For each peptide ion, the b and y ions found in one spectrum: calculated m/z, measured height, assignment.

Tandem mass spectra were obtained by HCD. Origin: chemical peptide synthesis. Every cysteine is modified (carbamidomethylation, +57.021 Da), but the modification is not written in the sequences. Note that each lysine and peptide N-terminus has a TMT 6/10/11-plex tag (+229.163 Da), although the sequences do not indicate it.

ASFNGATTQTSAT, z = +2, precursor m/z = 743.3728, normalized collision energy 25
120.066 7 y1
191.103 16 y2
301.207 7 b1
379.182 22 y4
535.308 18 b3
608.289 10 y6
649.351 19 b4
706.372 19 b5
777.409 97 b6
878.457 100 b7
979.505 60 b8
1107.563 65 b9
1208.611 21 b10
1295.643 13 b11

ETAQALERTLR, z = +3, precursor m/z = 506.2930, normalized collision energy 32
175.119 83 y1
273.180 47 y4++
288.203 9 y2
337.701 3 y5++
359.213 17 b1
389.251 23 y3
394.243 5 y6++
429.761 7 y7++
460.260 41 b2
493.791 5 y8++
529.309 20 y9++
531.298 99 b3
545.352 7 y4
564.814 24 b8++
579.833 62 y10++
615.338 44 b9++
659.356 100 b4
671.880 79 b10++
674.394 5 y5
730.393 98 b5
787.478 3 y6
843.477 17 b6
858.516 5 y7
972.520 21 b7

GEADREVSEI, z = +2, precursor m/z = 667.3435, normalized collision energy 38
132.102 8 y1
287.192 10 b1
348.177 4 y3
379.703 27 b5++
416.234 24 b2
444.225 29 b6++
487.271 14 b3
493.759 10 b7++
537.275 18 b8++
601.796 63 b9++
602.298 100 b4
732.389 47 y6
918.453 22 y8
1047.495 8 y9

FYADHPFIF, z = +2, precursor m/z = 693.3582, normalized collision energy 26
166.086 1 y1
279.170 4 y2
377.239 1 b1
426.239 1 y3
432.216 25 b5++
480.742 11 b6++
523.292 26 y4
554.277 94 b7++
610.819 100 b8++
660.350 2 y5
726.366 29 b4
846.414 1 y7
863.425 75 b5
1107.546 2 b7

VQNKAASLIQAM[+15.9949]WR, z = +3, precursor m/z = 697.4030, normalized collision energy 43
175.119 85 y1
329.239 67 b1
361.198 36 y2
457.297 29 b2
464.803 37 b4++
500.321 22 b5++
535.840 42 b6++
571.340 17 b3
579.356 100 b7++
635.898 84 b8++
692.440 48 b9++
756.469 40 b10++
791.988 10 b11++
999.635 4 b5
1070.672 3 b6
1157.704 4 b7

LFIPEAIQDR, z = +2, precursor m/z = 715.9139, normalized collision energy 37
175.119 76 y1
290.146 5 y2
343.254 70 b1
414.714 2 y7++
418.204 5 y3
490.323 100 b2
531.289 4 y4
602.326 35 y5
603.407 81 b3
700.460 1 b4
731.368 4 y6
828.421 85 y7
829.502 19 b5
900.539 27 b6
941.505 21 y8
1013.623 8 b7
1088.573 46 y9
1141.682 2 b8
1256.709 11 b9

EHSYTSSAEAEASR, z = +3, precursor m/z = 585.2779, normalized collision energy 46
175.119 51 y1
248.639 89 b2++
262.151 9 y2
292.156 65 b3++
333.188 44 y3
359.213 93 b1
373.687 8 b4++
424.211 8 b5++
462.231 14 y4
496.272 100 b2
533.268 58 y5
583.304 78 b3
662.310 29 y6
733.348 27 y7
746.367 9 b4
820.380 23 y8
847.415 4 b5
907.412 23 y9
1008.459 11 y10

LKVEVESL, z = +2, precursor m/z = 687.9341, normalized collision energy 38
132.102 6 y1
219.134 11 y2
343.254 10 b1
464.815 100 b4++
514.349 38 b5++
578.871 78 b6++
622.387 31 b7++
700.512 5 b2
799.581 3 b3
928.623 9 b4
1027.692 3 b5
1032.614 5 y7
1156.734 2 b6

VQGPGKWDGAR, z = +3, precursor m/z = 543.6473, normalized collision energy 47
175.119 55 y1
246.156 3 y2
303.178 100 y3
329.239 27 b1
418.204 5 y4
457.297 14 b2
513.329 6 b6++
514.319 11 b3
558.312 1 y8++
586.822 2 y9++
604.284 3 y5
650.852 1 y10++
663.882 3 b8++
668.393 2 b5
1172.637 1 y9